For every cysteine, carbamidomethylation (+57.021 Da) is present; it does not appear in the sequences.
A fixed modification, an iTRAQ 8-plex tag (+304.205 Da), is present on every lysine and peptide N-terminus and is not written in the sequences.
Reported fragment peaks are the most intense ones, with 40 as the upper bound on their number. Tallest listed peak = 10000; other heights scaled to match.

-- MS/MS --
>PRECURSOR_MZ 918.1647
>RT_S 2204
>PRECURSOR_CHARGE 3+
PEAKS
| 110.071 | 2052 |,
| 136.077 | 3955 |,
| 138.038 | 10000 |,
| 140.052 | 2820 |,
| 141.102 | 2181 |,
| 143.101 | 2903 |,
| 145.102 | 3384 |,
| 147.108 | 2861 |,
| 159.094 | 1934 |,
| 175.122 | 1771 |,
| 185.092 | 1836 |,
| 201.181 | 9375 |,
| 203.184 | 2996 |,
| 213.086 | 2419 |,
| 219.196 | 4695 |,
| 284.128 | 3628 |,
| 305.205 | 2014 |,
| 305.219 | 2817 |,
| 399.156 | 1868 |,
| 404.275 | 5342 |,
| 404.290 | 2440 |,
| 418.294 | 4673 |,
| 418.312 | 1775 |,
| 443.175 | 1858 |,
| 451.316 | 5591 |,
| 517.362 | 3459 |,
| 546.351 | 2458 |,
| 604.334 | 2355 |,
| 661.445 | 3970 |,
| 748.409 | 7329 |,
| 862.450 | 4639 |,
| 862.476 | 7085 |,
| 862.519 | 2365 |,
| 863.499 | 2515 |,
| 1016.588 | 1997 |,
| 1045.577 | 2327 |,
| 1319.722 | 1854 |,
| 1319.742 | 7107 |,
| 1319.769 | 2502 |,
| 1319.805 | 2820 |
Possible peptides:
#1 IQSDPSIWSDPLEFKPER 0.90
Explained intensity: 12% | Bonds covered: 4 of 17 | Neutral mass: 2751.472 Da | Order not fixed by the main ion series: S3-D4, P5-I7, W8-R18
What each peak is: 418.29 [b1+], 546.35 [b2+], 748.41 [b4+], 1045.58 [b7+]

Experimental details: The analysed material came from Arachis hypogaea. Conditions of this sample: run type: fraction series; material: shell; extract: high-pH reversed-phase peptide fraction; itraq channels: mixed treatment conditions. Protease for the digest: trypsin. Recorded on TripleTOF 5600.